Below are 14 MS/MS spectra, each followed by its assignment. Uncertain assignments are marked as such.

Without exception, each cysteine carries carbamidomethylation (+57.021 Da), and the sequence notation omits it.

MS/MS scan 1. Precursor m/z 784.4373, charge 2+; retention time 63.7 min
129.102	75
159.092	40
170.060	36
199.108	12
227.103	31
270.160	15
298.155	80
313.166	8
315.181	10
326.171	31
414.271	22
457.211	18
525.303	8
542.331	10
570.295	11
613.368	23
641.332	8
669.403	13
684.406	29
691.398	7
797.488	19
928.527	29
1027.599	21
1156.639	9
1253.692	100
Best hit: WKPEVMIAAQGPLK - 0.99
PTMs: none
Backbone bonds with an ion: 10 of 13
Fragment assignments: 1253.692 is y12; 298.155 is b2-NH3; 129.102 is y1-H2O; 159.092 is W immonium; 227.103 is PE internal; 326.171 is PEV internal; 928.527 is y9; 684.406 is y7; 613.368 is y6; 414.271 is y4; 1027.599 is y10; 797.488 is y8; 457.211 is PEVM internal; 199.108 is PE-CO internal; 570.295 is PEVMI internal; 315.181 is b2; 542.331 is y5; 1156.639 is y11; 525.303 is y5-NH3; 641.332 is PEVMIA internal; 691.398 is y13²⁺

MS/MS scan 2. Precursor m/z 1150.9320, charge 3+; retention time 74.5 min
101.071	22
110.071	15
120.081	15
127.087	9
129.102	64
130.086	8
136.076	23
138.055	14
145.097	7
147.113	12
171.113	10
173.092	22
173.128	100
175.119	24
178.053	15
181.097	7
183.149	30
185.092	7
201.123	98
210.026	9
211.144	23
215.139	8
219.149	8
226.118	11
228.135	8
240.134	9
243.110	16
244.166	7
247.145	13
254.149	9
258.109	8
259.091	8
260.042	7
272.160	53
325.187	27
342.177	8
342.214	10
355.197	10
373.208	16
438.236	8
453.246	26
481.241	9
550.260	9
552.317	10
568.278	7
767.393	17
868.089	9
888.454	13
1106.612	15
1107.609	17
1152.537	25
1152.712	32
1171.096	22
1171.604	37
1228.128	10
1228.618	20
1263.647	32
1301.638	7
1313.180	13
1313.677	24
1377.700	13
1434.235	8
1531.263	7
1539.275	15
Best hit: TVATPLNQVANPNSAIFGGARPREEVVQKEQE at M+1 - 0.90
PTMs: none
Backbone bonds with an ion: 8 of 31
Fragment assignments: 173.128 is a2; 201.123 is b2; 272.160 is b3; 1171.604 is y21²⁺ isotope; 1263.647 is y23²⁺; 325.187 is PLN internal; 453.246 is PLNQ internal; 1313.677 is y24²⁺ isotope; 1171.096 is y21²⁺; 101.071 is Q immonium; 373.208 is b4; 1539.275 is y28²⁺; 120.081 is F immonium; 1313.180 is y24²⁺; 355.197 is b4-H2O; 552.317 is PLNQV internal; 1228.128 is y22²⁺; 254.149 is b3-H2O; 550.260 is y9-H2O²⁺; 1434.235 is y26²⁺; 258.109 is y2-H2O; 342.177 is NQV internal; 259.091 is y2-NH3; 244.166 is a3

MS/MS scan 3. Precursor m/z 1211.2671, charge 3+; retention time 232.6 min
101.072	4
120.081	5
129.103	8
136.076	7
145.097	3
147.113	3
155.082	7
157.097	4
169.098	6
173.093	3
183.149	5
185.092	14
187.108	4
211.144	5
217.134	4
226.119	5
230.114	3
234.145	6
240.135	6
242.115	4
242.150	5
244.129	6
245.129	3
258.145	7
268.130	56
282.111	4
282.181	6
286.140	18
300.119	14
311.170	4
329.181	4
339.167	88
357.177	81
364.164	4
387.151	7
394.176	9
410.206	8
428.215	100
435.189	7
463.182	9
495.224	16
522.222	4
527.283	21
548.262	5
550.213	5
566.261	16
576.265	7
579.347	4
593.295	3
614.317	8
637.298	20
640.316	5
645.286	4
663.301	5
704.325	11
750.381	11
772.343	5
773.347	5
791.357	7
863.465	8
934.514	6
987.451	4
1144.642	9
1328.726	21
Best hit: (ac)-AATAAVSPSDYLQPAASTTQDSQPSPLALLAATCSK - 0.90
PTMs: acetylation on the N-terminus
Backbone bonds with an ion: 16 of 35
Fragment assignments: 428.215 is b5; 339.167 is b4-H2O; 357.177 is b4; 268.130 is b3-H2O; 1328.726 is y13; 527.283 is b6; 637.298 is y6; 286.140 is b3; 566.261 is y5; 495.224 is y4; 300.119 is PSD internal; 185.092 is b2; 750.381 is y7; 704.325 is PSDYLQ internal; 394.176 is y3; 463.182 is PSDY internal; 1144.642 is y11; 129.103 is y1-H2O; 614.317 is b7; 410.206 is b5-H2O; 863.465 is y8; 155.082 is AT-H2O internal; 576.265 is PSDYL internal; 258.145 is a3; 387.151 is SPSD internal; 136.076 is Y immonium; 169.098 is PA internal; 240.135 is PAA internal; 244.129 is ATA internal; 234.145 is y2; 282.181 is PLA internal; 242.150 is LQ internal; 183.149 is PL-CO internal; 211.144 is PL internal; 226.119 is QP internal; 157.097 is a2; 101.072 is Q immonium; 579.347 is PSPLAL internal; 187.108 is VS internal; 329.181 is a4; 282.111 is PSD-H2O internal; 230.114 is TQ internal; 145.097 is AT-CO internal; 147.113 is y1; 173.093 is AT internal

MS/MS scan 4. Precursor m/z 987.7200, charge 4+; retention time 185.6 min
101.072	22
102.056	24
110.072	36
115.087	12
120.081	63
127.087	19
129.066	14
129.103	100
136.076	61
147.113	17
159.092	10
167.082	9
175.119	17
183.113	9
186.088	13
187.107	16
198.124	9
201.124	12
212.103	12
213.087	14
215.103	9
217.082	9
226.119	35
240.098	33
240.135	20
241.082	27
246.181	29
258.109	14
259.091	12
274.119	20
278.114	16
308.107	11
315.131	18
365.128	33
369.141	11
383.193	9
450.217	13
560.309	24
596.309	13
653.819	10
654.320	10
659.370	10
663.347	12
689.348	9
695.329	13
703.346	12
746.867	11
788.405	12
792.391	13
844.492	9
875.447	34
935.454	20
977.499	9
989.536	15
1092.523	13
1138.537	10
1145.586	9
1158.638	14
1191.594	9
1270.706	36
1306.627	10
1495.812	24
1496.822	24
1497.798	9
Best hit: LRYTEEGKDVDVSVYDFEEEQ(deam)QEGLLSEVNAEKV - 0.40; alternatively LRYTEEGKDVDVSVYDFEEEQQ(deam)EGLLSEVNAEKV - 0.35; alternatively LRYTEEGKDVDVSVYDFEEEQQEGLLSEVNAEKV at M+1 - 0.10
Fragment assignments for the first candidate: 120.081 is F immonium; 136.076 is Y immonium; 875.447 is y8; 246.181 is y2; 102.056 is E immonium; 560.309 is y5; 101.072 is Q immonium; 935.454 is b16²⁺; 127.087 is b2-NH3²⁺; 315.131 is QEG internal; 1158.638 is y11; 1092.523 is b9; 596.309 is b10²⁺; 792.391 is b6; 663.347 is b5; 703.346 is b12²⁺; 788.405 is y7; 746.867 is b13²⁺; 659.370 is y6; 654.320 is b11²⁺ isotope; 653.819 is b11²⁺; 1306.627 is b11; 977.499 is b8; 1191.594 is b10

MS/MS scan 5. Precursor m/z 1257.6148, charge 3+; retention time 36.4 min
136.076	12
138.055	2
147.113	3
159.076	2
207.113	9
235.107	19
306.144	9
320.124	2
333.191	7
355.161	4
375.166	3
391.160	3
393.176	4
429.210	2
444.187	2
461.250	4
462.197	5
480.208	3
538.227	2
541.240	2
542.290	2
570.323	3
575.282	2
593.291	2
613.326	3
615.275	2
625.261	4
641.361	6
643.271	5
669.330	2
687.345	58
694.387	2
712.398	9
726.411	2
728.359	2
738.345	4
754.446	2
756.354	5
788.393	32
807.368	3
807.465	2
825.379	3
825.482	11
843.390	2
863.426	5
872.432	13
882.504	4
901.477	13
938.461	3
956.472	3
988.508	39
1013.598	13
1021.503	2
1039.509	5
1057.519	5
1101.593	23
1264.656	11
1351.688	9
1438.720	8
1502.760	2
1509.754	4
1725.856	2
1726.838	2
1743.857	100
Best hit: GSPVNTGVETTTPSKQSNNKYAASSYLSLTPEQWK - 0.90
PTMs: none
Backbone bonds with an ion: 13 of 34
Fragment assignments: 1743.857 is y15; 687.345 is y5; 988.508 is y8; 788.393 is y6; 1101.593 is y9; 235.107 is YA internal; 901.477 is y7; 872.432 is y15²⁺; 136.076 is Y immonium; 1264.656 is y10; 207.113 is YA-CO internal; 1351.688 is y11; 306.144 is YAA internal; 1438.720 is y12; 333.191 is y2; 863.426 is y15-H2O²⁺; 393.176 is YAAS internal; 1509.754 is y13; 461.250 is y3; 355.161 is PEQ internal; 147.113 is y1; 1725.856 is y15-H2O; 1726.838 is y15-NH3; 541.240 is PEQW internal; 159.076 is TG internal; 669.330 is y5-H2O; 542.290 is y9-H2O²⁺; 444.187 is EQW internal

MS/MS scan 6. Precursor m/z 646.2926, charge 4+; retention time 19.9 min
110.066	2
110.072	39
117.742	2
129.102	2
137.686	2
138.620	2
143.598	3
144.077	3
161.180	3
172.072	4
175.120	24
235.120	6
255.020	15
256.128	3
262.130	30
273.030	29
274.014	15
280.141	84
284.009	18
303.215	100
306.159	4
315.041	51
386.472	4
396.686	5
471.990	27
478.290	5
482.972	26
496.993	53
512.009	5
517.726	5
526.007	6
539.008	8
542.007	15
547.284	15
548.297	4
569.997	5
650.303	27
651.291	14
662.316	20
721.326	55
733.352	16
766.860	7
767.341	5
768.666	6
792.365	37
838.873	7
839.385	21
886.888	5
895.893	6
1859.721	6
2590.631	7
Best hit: AAHPSADAANGSNEDRGEVADEDKR - 0.90
PTMs: none
Backbone bonds with an ion: 10 of 24
Fragment assignments: 303.215 is y2; 280.141 is b3; 721.326 is b8; 110.072 is H immonium; 792.365 is b9; 262.130 is b3-H2O; 175.120 is y1; 662.316 is y5; 733.352 is y6; 547.284 is y4; 838.873 is y15²⁺; 766.860 is y13²⁺; 895.893 is y16²⁺; 235.120 is HP internal; 396.686 is b9²⁺; 886.888 is y16-H2O²⁺; 172.072 is NG internal; 306.159 is AHP internal; 256.128 is PSA internal; 143.598 is y2-NH3²⁺; 144.077 is NG-CO internal

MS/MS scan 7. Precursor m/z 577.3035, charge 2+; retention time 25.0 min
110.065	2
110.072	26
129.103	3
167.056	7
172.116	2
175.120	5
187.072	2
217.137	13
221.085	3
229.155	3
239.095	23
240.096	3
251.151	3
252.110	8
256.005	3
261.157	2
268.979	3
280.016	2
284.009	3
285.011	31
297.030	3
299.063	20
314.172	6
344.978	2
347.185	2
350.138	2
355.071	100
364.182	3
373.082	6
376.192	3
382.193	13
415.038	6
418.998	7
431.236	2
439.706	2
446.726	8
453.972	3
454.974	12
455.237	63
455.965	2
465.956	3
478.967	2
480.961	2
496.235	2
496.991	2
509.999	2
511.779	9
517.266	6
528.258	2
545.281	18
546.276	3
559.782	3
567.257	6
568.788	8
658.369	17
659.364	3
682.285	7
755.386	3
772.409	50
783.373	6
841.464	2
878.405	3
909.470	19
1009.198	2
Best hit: MLHNLNQQR - 0.99
PTMs: none
Backbone bonds with an ion: 7 of 8
Fragment assignments: 455.237 is y7²⁺; 772.409 is y6; 110.072 is H immonium; 909.470 is y7; 545.281 is y4; 658.369 is y5; 382.193 is b3; 217.137 is a2; 511.779 is y8²⁺; 446.726 is y7-NH3²⁺; 252.110 is HN internal; 568.788 is p-NH3²⁺; 175.120 is y1; 251.151 is LH internal; 755.386 is y6-NH3; 364.182 is b3-H2O; 528.258 is y4-NH3; 431.236 is y3; 496.235 is b4

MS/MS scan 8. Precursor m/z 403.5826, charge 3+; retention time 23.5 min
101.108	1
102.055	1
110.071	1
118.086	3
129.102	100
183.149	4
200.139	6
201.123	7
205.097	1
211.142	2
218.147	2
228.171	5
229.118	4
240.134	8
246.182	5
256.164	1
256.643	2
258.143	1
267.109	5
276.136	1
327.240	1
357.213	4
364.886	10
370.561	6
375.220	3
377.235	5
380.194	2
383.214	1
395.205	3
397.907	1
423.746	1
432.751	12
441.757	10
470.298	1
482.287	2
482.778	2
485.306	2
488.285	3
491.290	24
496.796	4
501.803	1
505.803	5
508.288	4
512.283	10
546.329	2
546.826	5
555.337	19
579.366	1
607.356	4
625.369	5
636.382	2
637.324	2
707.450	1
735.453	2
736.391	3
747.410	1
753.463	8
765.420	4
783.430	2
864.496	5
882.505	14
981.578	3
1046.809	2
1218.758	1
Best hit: VKVEKIHEKV - 0.99
PTMs: none
Backbone bonds with an ion: 9 of 9
Fragment assignments: 491.290 is y8²⁺; 555.337 is y9²⁺; 882.505 is y7; 432.751 is y7-H2O²⁺; 512.283 is y4; 441.757 is y7²⁺; 240.134 is EK-H2O internal; 753.463 is y6; 201.123 is VE-CO internal; 370.561 is y9³⁺; 864.496 is y7-H2O; 228.171 is b2; 246.182 is y2; 546.826 is y9-NH3²⁺; 625.369 is y5; 377.235 is y6²⁺; 267.109 is HE internal; 607.356 is y5-H2O; 357.213 is y3-H2O; 508.288 is EKIH internal; 229.118 is VE internal; 981.578 is y8; 375.220 is y3; 395.205 is HEK internal; 118.086 is y1; 256.643 is y4²⁺; 546.329 is b9²⁺; 482.778 is y8-NH3²⁺; 485.306 is KVEK internal; 211.142 is b2-NH3; 482.287 is b8²⁺; 735.453 is y6-H2O; 380.194 is IHE internal; 397.907 is p-NH3³⁺; 258.143 is EK internal; 101.108 is K immonium; 470.298 is VEKI internal; 327.240 is b3; 102.055 is E immonium; 110.071 is H immonium

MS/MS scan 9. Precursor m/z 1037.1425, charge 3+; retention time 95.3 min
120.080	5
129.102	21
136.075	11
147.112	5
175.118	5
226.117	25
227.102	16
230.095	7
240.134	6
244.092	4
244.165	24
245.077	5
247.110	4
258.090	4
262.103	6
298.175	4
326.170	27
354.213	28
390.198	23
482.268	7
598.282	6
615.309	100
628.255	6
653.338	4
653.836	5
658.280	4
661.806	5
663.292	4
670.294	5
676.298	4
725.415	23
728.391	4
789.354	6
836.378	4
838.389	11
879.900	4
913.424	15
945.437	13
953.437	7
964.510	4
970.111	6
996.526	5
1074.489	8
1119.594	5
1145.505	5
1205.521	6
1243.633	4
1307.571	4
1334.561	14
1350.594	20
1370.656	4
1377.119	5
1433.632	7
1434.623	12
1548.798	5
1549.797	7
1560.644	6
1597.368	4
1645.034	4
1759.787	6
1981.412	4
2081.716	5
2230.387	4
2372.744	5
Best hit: NNKDTNKYEGWPEVVEMEGCIPQKQD at M+1 - 0.90
PTMs: only the fixed ones
Backbone bonds with an ion: 10 of 25
Fragment assignments: 615.309 is y5; 354.213 is PQK internal; 326.170 is PEV internal; 390.198 is y3; 1350.594 is b11; 1334.561 is y11; 945.437 is y8; 838.389 is b14²⁺; 136.075 is Y immonium; 1074.489 is y9; 482.268 is PQKQ internal; 1433.632 is y12; 1205.521 is y10; 262.103 is y2; 598.282 is y5-NH3; 245.077 is y2-NH3; 244.092 is y2-H2O; 879.900 is y15²⁺; 728.391 is y6

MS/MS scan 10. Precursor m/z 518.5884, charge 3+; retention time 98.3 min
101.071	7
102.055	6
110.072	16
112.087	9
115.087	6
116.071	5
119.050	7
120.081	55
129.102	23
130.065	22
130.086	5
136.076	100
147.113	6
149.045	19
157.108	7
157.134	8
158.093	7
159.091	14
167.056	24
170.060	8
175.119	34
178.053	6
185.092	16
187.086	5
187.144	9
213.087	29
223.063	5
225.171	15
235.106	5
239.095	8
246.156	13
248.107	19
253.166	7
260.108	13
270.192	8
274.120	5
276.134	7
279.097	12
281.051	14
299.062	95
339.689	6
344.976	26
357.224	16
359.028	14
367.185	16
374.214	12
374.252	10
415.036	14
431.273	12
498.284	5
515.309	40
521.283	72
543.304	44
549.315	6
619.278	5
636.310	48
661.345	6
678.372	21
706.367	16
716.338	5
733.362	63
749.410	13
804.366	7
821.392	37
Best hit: RLSWYDPDFQAR - 0.99
PTMs: none
Backbone bonds with an ion: 10 of 11
Fragment assignments: 136.076 is Y immonium; 521.283 is y4; 733.362 is y6; 120.081 is F immonium; 636.310 is y5; 543.304 is b4; 515.309 is a4; 821.392 is b6; 175.119 is y1; 213.087 is DP internal; 678.372 is a5; 185.092 is DP-CO internal; 357.224 is b3; 367.185 is y6²⁺; 706.367 is b5; 159.091 is W immonium; 246.156 is y2; 374.214 is y3; 279.097 is YD internal; 112.087 is R-NH3 immonium; 270.192 is b2; 158.093 is y1-NH3; 253.166 is b2-NH3; 804.366 is b6-NH3; 157.108 is y1-H2O; 276.134 is FQ internal; 101.071 is Q immonium; 716.338 is y6-NH3; 274.120 is SW internal; 619.278 is y5-NH3

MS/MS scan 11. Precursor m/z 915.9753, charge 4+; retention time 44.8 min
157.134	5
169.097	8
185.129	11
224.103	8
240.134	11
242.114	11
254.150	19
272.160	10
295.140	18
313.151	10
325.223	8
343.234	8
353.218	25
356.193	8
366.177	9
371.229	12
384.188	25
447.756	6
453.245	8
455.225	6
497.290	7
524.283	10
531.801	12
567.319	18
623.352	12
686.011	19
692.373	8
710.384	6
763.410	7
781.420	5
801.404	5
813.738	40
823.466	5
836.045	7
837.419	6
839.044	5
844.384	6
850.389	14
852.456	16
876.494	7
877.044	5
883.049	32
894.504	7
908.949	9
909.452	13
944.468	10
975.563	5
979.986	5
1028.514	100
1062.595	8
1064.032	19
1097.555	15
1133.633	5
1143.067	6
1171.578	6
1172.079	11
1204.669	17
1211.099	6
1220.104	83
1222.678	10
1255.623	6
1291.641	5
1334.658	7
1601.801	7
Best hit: LASVPAGGAVAVSAAPGSAAPAAGSAPAAAEEKKDEKKEE - 0.90
PTMs: none
Backbone bonds with an ion: 17 of 39
Fragment assignments: 1028.514 is y20²⁺; 1220.104 is y25²⁺; 813.738 is y25³⁺; 384.188 is PGSAA internal; 353.218 is b4-H2O; 686.011 is y20³⁺; 1064.032 is y21²⁺; 254.150 is b3-H2O; 1204.669 is b15-H2O; 1097.555 is y36³⁺; 909.452 is y17²⁺ isotope; 371.229 is b4; 185.129 is b2; 242.114 is PGS internal; 1172.079 is y24²⁺ isotope; 240.134 is AAP internal; 944.468 is y18²⁺; 272.160 is b3; 313.151 is APGS internal; 1222.678 is b15; 908.949 is y17²⁺; 224.103 is PGS-H2O internal; 343.234 is a4; 1062.595 is b13-H2O; 453.245 is PAGGAV internal; 169.097 is PA internal; 1334.658 is y28²⁺; 1601.801 is y14; 894.504 is b11; 876.494 is b11-H2O; 455.225 is PAAGSA internal; 1255.623 is y26²⁺; 837.419 is y26³⁺; 1171.578 is y24²⁺; 1143.067 is y23²⁺; 1211.099 is y25-H2O²⁺; 823.466 is b10; 1291.641 is y10; 1133.633 is b14-H2O; 975.563 is b12-H2O; 979.986 is y19²⁺; 157.134 is a2; 801.404 is y14²⁺

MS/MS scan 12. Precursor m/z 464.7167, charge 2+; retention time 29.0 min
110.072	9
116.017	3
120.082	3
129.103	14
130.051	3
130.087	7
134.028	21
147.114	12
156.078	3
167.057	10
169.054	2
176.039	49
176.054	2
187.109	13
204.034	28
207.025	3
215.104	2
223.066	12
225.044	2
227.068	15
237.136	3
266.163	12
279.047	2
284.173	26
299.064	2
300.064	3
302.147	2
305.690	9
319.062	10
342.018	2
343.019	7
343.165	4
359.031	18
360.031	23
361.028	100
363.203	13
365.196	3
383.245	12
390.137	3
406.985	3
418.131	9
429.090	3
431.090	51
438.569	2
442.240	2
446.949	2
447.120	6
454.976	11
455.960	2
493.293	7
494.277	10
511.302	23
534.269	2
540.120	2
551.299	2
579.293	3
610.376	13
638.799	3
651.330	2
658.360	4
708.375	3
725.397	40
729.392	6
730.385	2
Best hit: (carb)-CDVQVHK - 0.90
PTMs: carbamylation on the N-terminus
Backbone bonds with an ion: 6 of 6
Fragment assignments: 725.397 is y6; 284.173 is y2; 511.302 is y4; 129.103 is y1-H2O; 363.203 is y6²⁺; 610.376 is y5; 266.163 is y2-H2O; 383.245 is y3; 147.114 is y1; 494.277 is y4-NH3; 305.690 is y5²⁺; 110.072 is H immonium; 130.087 is y1-NH3; 493.293 is y4-H2O; 343.165 is DVQ internal; 365.196 is QVH internal; 708.375 is y6-NH3

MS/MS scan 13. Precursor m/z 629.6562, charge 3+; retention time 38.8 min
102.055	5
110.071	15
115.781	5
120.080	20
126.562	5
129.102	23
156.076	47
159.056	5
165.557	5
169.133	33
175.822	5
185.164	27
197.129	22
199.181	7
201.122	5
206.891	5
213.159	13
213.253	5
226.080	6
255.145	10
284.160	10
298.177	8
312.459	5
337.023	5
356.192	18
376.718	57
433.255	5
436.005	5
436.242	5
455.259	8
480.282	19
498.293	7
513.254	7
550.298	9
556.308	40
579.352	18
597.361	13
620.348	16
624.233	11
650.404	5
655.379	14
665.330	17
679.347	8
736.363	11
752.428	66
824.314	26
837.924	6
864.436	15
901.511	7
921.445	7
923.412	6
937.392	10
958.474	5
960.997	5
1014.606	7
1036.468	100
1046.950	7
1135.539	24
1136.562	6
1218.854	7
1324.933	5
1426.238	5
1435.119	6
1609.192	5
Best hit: VLEAHDAQGDVPVTVTVH - 0.99
PTMs: none
Backbone bonds with an ion: 13 of 17
Fragment assignments: 1036.468 is b10; 752.428 is y7; 376.718 is y7²⁺; 156.076 is y1; 556.308 is y5; 169.133 is VP-CO internal; 185.164 is a2; 1135.539 is b11; 197.129 is VP internal; 356.192 is y3; 665.330 is b6; 110.071 is H immonium; 655.379 is y6; 597.361 is PVTVTV internal; 213.159 is b2; 736.363 is b7; 255.145 is y2; 550.298 is b5; 455.259 is y4; 298.177 is PVT internal; 498.293 is PVTVT internal; 921.445 is b9; 102.055 is E immonium; 201.122 is VT internal

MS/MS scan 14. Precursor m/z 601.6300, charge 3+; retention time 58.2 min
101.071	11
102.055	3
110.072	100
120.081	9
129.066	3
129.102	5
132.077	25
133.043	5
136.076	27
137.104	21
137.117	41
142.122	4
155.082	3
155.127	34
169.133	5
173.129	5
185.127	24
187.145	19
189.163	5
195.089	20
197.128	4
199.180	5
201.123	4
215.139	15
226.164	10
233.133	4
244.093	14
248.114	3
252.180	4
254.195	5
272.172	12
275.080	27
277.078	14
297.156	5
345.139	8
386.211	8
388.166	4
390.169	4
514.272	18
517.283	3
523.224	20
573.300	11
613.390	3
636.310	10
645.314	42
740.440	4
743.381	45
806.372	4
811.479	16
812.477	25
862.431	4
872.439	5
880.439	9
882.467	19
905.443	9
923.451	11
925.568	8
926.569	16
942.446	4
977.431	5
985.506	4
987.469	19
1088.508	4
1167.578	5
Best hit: (ac)-SNTEKLTDQVMQNPR - 0.99
PTMs: acetylation on the N-terminus
Backbone bonds with an ion: 9 of 14
Fragment assignments: 645.314 is y5; 987.469 is y8; 514.272 is y4; 244.093 is b2; 272.172 is y2; 101.071 is Q immonium; 636.310 is b11-H2O²⁺; 386.211 is y3; 345.139 is b3; 872.439 is y7; 806.372 is b14-NH3²⁺; 1088.508 is y9; 102.055 is a1

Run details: The sample was obtained from Homo sapiens. How were the ions fragmented? By HCD.